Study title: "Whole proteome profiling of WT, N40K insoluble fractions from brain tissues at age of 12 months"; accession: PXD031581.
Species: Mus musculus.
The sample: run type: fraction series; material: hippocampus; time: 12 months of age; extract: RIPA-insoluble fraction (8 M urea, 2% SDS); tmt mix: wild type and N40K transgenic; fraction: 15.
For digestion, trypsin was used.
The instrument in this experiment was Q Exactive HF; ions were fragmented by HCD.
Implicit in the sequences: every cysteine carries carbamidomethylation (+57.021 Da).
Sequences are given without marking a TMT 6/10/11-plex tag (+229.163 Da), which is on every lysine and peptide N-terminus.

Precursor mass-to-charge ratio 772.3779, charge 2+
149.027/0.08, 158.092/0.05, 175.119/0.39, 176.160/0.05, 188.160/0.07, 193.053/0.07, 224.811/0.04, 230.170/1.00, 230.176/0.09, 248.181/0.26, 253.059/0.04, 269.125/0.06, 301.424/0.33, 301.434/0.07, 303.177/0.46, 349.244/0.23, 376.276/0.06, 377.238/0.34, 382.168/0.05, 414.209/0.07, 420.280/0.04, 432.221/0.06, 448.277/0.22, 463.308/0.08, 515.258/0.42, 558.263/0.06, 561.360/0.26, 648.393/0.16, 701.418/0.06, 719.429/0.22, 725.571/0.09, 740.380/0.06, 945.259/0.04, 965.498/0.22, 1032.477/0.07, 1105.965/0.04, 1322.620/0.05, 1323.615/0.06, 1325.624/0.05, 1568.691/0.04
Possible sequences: {"FALSAMDM(+15.99)EQR": 0.95}
Calculated monoisotopic mass: 1542.7373 Da
Precursor error: +2.5 ppm
Share of listed intensity explained: 71%
Bonds covered: 9 of 10
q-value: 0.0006
Protein: Glutaminase kidney isoform, mitochondrial (Gls, D3Z7P3)
Residues: 577-587
Species: Mus musculus
Measured neutral mass: 1542.741 Da
Order not shown by the fragments: M6-D7
Fragment annotation: 230.170 intact tag, 303.177 y2, 515.258 y4-CH4SO, 175.119 y1, 377.238 b1, 561.360 b3, 349.244 a1, 965.498 b7, 448.277 b2, 719.429 b5, 648.393 b4, 1032.477 y9-CH4SO, 414.209 y3-H2O, 432.221 y3, 701.418 b5-H2O, 740.380 parent-CH4SO^2, 158.092 y1-NH3, 420.280 a2